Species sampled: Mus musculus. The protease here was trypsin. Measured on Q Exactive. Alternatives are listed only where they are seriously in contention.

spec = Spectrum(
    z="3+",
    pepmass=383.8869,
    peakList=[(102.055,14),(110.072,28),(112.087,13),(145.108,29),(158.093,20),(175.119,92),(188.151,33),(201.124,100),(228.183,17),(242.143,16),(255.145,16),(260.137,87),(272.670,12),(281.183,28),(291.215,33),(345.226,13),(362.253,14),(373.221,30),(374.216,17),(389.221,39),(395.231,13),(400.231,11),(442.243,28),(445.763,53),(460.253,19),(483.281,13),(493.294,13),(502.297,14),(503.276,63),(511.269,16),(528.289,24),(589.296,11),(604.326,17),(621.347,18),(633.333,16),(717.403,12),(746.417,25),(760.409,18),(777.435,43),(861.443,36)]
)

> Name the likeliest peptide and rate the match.
[iTRAQ4plex]-DISENK[iTRAQ4plex]R
Match confidence: high
Alternative assignments: none

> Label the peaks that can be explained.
{"y1": 175.12, "y3++": 281.18, "y5": 777.44, "y5++": 389.22, "y6++": 445.76, "b1": 260.14, "b2": 373.22, "b3": 460.25, "b4": 589.30, "y1-NH3": 158.09, "y3-NH3++": 272.67, "y5-NH3": 760.41, "b3-H2O": 442.24, "a2": 345.23, "int(IS)": 201.12, "Imm-E": 102.06, "Imm-R-NH3": 112.09, "cleaved tag": 145.11}